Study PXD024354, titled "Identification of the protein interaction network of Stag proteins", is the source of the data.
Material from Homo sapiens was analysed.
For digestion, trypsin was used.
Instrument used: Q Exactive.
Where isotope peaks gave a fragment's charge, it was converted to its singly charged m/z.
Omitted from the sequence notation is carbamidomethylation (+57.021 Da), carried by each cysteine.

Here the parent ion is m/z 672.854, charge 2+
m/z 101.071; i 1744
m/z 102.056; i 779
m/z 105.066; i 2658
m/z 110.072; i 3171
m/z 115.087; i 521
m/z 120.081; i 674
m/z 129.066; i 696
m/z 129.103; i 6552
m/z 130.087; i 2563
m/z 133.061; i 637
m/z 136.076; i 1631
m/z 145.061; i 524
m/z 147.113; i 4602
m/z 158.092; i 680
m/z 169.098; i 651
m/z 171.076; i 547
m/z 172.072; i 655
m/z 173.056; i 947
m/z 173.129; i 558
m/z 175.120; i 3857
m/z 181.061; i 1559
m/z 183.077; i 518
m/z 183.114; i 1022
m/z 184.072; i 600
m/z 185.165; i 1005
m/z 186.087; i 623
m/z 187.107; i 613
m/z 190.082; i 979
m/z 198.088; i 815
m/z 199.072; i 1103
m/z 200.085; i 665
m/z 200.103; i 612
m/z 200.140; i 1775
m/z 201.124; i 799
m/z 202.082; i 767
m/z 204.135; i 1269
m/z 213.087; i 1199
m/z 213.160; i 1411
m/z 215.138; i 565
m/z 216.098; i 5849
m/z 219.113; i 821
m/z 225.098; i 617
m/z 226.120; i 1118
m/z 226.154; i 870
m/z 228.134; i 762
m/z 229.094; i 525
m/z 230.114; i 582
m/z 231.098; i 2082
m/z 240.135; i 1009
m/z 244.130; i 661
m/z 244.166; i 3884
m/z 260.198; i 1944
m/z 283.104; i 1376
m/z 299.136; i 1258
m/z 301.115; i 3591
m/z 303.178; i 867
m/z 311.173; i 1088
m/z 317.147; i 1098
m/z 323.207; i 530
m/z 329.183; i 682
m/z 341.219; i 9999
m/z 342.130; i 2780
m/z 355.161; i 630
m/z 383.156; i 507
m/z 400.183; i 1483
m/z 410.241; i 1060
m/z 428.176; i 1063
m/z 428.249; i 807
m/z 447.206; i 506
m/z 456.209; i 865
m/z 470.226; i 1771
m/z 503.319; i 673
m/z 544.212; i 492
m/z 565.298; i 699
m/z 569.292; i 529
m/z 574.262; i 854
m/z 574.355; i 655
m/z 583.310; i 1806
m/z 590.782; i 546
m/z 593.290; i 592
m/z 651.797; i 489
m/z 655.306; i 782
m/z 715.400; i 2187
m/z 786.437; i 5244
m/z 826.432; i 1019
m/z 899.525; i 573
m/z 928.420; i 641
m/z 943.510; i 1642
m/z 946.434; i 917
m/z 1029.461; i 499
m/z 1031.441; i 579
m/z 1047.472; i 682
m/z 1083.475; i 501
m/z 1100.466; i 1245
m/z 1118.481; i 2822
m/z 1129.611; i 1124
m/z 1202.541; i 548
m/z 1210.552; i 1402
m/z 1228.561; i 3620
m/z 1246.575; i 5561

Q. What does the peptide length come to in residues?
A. It has 12 residues.

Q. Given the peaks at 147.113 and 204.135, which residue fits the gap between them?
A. The match is glycine (G): gap 57.022, residue mass 57.021.

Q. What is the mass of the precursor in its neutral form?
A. Neutral mass: 1343.693 Da; formula: (m/z − 1.00728) × 2.

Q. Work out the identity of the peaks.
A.
| m/z | ion |
|---|---|
| 147.11 | y1 +K |
| 204.14 | y2 +G |
| 574.36 | y5 +EKI |
| 786.44 | y7 +PD |
| 899.53 | y8 +L |
| 1129.61 | y10 +TE |
| 216.10 | b2 +SQ |
| 317.15 | b3 +T |
| 129.10 | y1-H2O |
| 130.09 | y1-NH3 |
| 187.11 | y2-NH3 |
| 198.09 | b2-H2O |
| 199.07 | b2-NH3 |
| 299.14 | b3-H2O |
| 428.18 | b4-H2O |
| 101.07 | imm. Q |
| 102.06 | imm. E |

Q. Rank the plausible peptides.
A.
#1 SQTELPDEKIGK [almost certain]

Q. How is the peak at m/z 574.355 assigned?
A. m/z 574.355 is assigned as y5, that is, the last 5 residues (EKIGK), charge 1+.